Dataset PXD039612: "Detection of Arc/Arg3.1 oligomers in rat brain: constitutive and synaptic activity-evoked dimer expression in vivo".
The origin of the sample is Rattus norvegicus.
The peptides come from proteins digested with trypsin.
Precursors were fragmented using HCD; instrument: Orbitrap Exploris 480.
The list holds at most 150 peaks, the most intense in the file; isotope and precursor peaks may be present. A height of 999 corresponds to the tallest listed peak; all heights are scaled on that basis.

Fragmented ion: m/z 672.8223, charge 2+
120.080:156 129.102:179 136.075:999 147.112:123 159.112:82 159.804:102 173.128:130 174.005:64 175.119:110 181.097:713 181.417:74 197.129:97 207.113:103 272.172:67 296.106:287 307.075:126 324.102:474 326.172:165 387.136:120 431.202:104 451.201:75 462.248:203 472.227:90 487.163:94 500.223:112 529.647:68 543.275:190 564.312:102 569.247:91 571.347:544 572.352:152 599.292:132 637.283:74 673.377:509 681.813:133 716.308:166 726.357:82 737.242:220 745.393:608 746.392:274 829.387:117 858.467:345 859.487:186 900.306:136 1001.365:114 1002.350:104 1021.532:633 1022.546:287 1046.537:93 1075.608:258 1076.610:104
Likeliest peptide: YC[Carbamidomethyl]YIC[Propionamide]PDIVK (prob. 0.90)
Modifications: carbamidomethylation on C2 and propionamide on C5
Molecular formula: C61H93N13O17S2
Monoisotopic mass: 1343.6254 Da
Bond coverage: 5 of 9
Protein match: Actin related protein 3B (Actr3b, A0ABK0LJX9)
Residues: 275-284
Residues the ladder does not order: Y1-C2, P6-V9
Fragment assignments: 129.102 y1-H2O, 136.075 imm. Y, 147.112 y1, 296.106 a2, 324.102 b2, 326.172 PDI internal, 451.201 YIC[Propionamide] internal, 487.163 b3, 571.347 y5, 572.352 y5 13C, 745.393 y6, 746.392 y6 13C, 858.467 y7, 1021.532 y8